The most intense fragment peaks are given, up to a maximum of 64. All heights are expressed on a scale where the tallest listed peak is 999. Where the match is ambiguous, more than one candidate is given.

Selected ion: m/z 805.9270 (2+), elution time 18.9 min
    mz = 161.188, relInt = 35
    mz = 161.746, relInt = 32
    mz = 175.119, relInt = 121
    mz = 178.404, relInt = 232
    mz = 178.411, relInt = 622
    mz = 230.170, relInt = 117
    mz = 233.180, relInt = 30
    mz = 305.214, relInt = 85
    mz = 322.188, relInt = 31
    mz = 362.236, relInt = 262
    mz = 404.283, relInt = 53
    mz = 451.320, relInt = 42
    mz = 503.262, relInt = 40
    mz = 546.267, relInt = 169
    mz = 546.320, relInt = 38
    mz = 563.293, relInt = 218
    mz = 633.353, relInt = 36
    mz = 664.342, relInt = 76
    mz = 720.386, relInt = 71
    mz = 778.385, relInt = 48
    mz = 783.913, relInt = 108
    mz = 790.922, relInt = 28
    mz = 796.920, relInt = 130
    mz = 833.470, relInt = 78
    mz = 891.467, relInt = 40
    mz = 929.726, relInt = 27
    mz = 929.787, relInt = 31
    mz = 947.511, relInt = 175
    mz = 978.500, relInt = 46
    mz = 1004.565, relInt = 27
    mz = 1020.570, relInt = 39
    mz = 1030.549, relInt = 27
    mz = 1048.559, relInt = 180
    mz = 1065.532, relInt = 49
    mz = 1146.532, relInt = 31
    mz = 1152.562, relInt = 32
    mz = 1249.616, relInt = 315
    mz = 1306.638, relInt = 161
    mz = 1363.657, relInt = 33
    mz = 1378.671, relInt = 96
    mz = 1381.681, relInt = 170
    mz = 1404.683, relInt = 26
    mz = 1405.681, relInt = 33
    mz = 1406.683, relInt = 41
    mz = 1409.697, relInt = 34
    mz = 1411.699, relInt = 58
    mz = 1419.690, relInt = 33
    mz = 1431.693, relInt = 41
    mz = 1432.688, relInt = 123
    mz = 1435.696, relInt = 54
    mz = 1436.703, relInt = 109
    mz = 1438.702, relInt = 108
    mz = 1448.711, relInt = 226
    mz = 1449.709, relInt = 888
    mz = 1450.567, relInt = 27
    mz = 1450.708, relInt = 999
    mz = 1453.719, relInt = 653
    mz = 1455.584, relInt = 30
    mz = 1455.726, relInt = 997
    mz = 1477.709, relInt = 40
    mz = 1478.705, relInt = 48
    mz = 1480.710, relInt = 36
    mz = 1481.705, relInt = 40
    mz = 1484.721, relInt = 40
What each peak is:
175.119: y1
322.188: y2
563.293: y5
664.342: y6
778.385: y7
891.467: y8
978.500: y9
1065.532: y10
1152.562: y11
1249.616: y12
362.236: b1
546.320: b3
633.353: b4
720.386: b5
833.470: b6
947.511: b7
1048.559: b8
546.267: y5-NH3
1030.549: b8-H2O
1020.570: a8
796.920: precursor-H2O++
305.214: tag ion
Match: [+304.2071]-GPSSSLNTPGSFR
Assignment confidence: 99%
Calculated mass: 1609.8385 Da
Precursor error: +0.6 ppm
Bonds covered: 10 of 12
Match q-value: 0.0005
Protein: Nuclear distribution protein nudE homolog 1 (NDE1, Q9NXR1)
Taxon: Homo sapiens
Neutral mass: 1609.839 Da
Order not fixed by the main ion series: P9-S11

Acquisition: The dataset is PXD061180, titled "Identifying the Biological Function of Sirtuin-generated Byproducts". The sample comes from Homo sapiens. Experimental condition: strain: HCT116; material: cell lysate; extract: soluble fraction after 48-58 °C heat gradient; multiplexed treatments: water control, O-acetyl-ADP-ribose, ADP-ribose, nicotinamide, NAD, AMP (1 mM each). Proteins were cut into peptides with trypsin. For these measurements the instrument was Orbitrap Fusion Lumos and fragmentation was done by HCD.